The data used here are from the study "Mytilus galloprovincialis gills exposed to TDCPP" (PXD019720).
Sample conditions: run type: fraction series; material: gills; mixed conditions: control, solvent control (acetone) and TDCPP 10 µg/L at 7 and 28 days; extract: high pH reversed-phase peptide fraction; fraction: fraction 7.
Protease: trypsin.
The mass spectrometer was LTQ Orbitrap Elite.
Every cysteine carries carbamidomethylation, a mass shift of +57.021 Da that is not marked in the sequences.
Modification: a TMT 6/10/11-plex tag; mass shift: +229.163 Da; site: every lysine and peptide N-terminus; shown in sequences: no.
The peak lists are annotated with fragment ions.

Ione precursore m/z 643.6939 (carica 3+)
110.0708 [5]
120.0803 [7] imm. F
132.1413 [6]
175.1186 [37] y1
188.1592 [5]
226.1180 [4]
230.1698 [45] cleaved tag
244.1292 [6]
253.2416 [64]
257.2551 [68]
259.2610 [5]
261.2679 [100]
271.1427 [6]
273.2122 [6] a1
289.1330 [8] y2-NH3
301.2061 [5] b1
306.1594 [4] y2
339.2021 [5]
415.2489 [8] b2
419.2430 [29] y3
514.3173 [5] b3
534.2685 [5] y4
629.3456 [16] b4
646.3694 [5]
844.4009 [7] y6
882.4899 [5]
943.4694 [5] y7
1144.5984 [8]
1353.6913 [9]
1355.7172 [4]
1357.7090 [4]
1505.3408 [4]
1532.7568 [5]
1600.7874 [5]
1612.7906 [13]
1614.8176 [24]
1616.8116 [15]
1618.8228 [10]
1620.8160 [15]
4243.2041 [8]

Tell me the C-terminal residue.
Arginine, written R.

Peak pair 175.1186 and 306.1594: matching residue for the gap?
The step is 131.0408; methionine (M) has residue mass 131.0405 and matches it.

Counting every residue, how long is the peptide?
12 residues in total.

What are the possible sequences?
ANVDKVFYDLMR
Estimated confidence: 99%

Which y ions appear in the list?
y1, y2, y3, y4, y6 and y7.